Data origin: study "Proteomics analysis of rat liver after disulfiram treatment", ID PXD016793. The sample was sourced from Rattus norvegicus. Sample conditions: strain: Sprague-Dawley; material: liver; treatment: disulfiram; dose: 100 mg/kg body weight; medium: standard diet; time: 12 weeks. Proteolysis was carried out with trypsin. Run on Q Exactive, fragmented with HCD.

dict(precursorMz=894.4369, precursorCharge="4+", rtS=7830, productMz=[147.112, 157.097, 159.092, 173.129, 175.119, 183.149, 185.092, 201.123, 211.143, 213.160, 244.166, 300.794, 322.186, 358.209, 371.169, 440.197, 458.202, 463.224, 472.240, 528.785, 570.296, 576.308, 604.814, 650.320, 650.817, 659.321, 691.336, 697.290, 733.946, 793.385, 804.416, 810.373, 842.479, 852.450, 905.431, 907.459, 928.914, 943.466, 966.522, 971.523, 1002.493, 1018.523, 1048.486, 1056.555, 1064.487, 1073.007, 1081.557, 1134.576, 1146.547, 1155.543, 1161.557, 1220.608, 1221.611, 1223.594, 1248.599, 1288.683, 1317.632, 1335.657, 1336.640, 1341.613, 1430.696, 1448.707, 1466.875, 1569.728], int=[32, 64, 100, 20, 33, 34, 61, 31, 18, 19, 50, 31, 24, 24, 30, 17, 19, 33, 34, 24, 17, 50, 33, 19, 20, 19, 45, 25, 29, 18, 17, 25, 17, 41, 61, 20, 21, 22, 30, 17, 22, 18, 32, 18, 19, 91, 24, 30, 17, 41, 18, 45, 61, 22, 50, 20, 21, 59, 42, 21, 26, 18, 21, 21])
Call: ALHLQHNELTC(+57.02)IPEGFEHLSSLEDLDLSSNR, 0.99
Modified residues: carbamidomethylation on C11; Elemental formula: C153H240N44O53S; Theoretical neutral mass: 3573.7158 Da; Matched intensity: 37%; Cleavages seen: 15 of 30; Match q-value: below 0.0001; Protein: Leucine rich repeat containing 40 (Lrrc40, A0A8I6GL58); Organism: Rattus norvegicus; Precursor neutral mass: 3573.718 Da
Fragment ions: y1 +R at 175.12, y4 +SSN at 463.22, y5 +L at 576.31, y6 +D at 691.34, y7 +L at 804.42, y9 +ED at 1048.49, y10 +L at 1161.56, y11 +S at 1248.60, y13 +LS at 1448.71, y14 2+ +H at 793.39, y19 2+ at 1073.01, b3 +ALH at 322.19, b8 at 943.47, b8 2+ at 472.24, b9 +L at 1056.56, b9 2+ at 528.79, b11 +TC(+57.02) at 1317.63, b11 2+ at 659.32, b12 +I at 1430.70, y19-NH3 2+ at 1064.49, b10-H2O 2+ at 570.30, b11-H2O 2+ at 650.32, b11-NH3 2+ at 650.82, b20-NH3 2+ at 1155.54, int(PEGFEH) at 697.29
Probably mixed in: SPWSM(+15.99)DENLMHISYEAGILENPK, 3+, precursor 893.08. Ions: y1 at 147.11, b2 at 185.09, y2 at 244.17, y3 at 358.21, b3 at 371.17, b4 at 458.20, y11 at 1220.61